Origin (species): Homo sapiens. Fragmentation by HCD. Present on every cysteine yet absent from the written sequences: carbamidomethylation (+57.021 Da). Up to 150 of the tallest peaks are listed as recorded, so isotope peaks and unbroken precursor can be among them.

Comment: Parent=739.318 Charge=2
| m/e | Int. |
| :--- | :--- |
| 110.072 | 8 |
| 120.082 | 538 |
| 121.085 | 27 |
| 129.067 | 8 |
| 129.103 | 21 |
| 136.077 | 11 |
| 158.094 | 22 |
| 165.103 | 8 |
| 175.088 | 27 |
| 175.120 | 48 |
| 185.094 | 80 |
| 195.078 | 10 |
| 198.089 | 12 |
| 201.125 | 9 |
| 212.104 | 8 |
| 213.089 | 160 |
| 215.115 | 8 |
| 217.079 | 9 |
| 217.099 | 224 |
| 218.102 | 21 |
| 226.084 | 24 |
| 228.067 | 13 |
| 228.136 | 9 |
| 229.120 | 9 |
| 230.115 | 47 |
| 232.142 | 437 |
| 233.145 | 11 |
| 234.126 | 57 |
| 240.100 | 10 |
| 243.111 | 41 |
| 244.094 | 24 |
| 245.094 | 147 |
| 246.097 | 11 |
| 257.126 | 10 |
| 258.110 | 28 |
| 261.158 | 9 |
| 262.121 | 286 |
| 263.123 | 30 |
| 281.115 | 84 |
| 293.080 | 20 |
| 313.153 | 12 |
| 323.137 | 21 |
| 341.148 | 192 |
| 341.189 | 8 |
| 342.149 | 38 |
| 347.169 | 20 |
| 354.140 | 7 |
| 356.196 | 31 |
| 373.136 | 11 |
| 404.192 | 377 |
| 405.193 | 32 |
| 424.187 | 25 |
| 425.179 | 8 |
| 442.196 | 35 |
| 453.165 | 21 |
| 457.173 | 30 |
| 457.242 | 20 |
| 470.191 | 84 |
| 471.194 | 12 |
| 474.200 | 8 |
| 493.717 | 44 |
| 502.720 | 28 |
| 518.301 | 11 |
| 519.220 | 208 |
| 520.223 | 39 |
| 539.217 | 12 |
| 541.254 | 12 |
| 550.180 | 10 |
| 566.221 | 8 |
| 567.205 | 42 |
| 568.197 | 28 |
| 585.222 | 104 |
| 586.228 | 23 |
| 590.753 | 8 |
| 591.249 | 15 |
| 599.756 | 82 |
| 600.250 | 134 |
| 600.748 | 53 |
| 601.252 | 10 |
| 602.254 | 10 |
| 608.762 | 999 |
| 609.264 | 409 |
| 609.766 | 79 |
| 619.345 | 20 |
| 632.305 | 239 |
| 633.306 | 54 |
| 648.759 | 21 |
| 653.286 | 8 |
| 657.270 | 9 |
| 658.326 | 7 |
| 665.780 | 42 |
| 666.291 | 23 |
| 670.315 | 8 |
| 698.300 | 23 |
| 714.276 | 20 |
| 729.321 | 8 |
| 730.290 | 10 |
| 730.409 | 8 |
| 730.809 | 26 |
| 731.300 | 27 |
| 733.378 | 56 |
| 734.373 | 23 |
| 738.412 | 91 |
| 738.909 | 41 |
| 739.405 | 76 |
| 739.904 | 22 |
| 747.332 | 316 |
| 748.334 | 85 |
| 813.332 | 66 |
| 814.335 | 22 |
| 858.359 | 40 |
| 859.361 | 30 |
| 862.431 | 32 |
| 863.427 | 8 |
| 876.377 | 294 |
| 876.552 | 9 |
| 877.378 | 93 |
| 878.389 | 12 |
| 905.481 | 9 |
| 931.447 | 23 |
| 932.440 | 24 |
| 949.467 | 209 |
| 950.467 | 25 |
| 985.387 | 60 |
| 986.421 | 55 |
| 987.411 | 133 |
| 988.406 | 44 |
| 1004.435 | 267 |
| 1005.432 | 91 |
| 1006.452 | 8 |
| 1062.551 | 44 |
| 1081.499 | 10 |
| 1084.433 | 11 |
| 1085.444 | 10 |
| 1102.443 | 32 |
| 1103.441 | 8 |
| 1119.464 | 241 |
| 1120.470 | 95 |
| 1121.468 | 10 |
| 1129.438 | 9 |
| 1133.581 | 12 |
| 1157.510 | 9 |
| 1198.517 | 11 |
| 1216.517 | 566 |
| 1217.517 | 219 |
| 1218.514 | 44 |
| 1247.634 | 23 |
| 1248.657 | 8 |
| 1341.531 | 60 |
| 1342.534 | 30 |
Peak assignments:
175.120 → y1 +R
232.142 → y2 +G
347.169 → y3 +D
404.192 → y4 +G
519.220 → y5 +D
632.305 → y6 +L
747.332 → y7 +D
876.377 → y8 +E
1004.435 → y9 +Q
502.720 → y9++
1119.464 → y10 +D
1216.517 → y11 +P
608.762 → y11++
665.780 → y12++ +N
262.121 → b2 +FN
474.200 → b4 +PD
731.300 → b6 +QE
158.094 → y1-NH3
215.115 → y2-NH3
729.321 → y7-H2O
858.359 → y8-H2O
986.421 → y9-H2O
987.411 → y9-NH3
493.717 → y9-H2O++
1102.443 → y10-NH3
599.756 → y11-H2O++
600.250 → y11-NH3++
657.270 → y12-NH3++
245.094 → b2-NH3
457.173 → b4-NH3
714.276 → b6-NH3
234.126 → a2
730.809 → precursor-NH3++
185.094 → PD-CO internal
201.125 → DL-CO internal
212.104 → NP internal
213.089 → PD internal
229.120 → DL internal
230.115 → QE-CO internal
240.100 → QE-H2O internal
244.094 → DQ internal
258.110 → QE internal
341.148 → PDQ internal
373.136 → DQE internal
470.191 → PDQE internal
585.222 → PDQED internal
698.300 → PDQEDL internal
120.082 → imm(F)
121.085 → imm(F) 13C
233.145 → y2 13C
246.097 → b2-NH3 13C
263.123 → b2 13C
342.149 → PDQ internal 13C
405.193 → y4 13C
471.194 → PDQE internal 13C
520.223 → y5 13C
586.228 → PDQED internal 13C
600.748 → y11-NH3++ 13C
601.252 → y11-NH3++ 13C2
609.264 → y11++ 13C
609.766 → y11++ 13C2
633.306 → y6 13C
748.334 → y7 13C
859.361 → y8-H2O 13C
877.378 → y8 13C
878.389 → y8 13C2
988.406 → y9-NH3 13C
1005.432 → y9 13C
1103.441 → y10-NH3 13C
1120.470 → y10 13C
1121.468 → y10 13C2
1217.517 → y11 13C
1218.514 → y11 13C2
Possible sequences:
#1 FNPDQEDLDGDGR	0.99
Molecular formula: C60H88N18O26; From protein: Thrombospondin-2 (THBS2, P35442); Residues: 916-928; Precursor neutral mass: 1476.621 Da; Stretches of unproven order: none